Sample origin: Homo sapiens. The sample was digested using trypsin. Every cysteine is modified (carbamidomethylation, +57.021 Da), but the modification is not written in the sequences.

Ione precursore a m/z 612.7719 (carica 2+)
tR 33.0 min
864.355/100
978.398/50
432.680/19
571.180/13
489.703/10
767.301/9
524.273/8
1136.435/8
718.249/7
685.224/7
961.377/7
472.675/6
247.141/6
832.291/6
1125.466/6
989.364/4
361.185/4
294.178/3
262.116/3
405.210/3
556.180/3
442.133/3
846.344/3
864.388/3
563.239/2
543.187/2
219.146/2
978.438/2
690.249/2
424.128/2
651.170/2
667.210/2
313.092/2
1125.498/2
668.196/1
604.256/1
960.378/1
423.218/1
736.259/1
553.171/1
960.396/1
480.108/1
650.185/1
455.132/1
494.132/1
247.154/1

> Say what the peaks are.
219.146 is a2 | 247.141 is b2 | 294.178 is y2 | 361.185 is b3 | 405.210 is y3-18 | 423.218 is y3 | 432.680 is y6(2+) | 455.132 is internal-NPY(+79.97) | 489.703 is y7(2+) | 524.273 is y4 | 556.180 is internal-NPY(+79.97)T | 563.239 is y8(2+) | 571.180 is internal-PY(+79.97)TE | 604.256 is precursor-17(2+) | 718.249 is internal-PY(+79.97)TEF | 767.301 is y5 | 846.344 is y6-18 | 864.355 is y6 | 960.378 is y7-18 | 961.377 is y7-17 | 978.398 is y7 | 1125.466 is y8

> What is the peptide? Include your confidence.
* VFNPY(+79.97)TEFK (near certain, 99%)

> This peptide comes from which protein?
EF-hand domain-containing protein D2 (EFHD2, Q96C19), residues 79 to 87.

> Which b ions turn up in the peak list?
b2 and b3.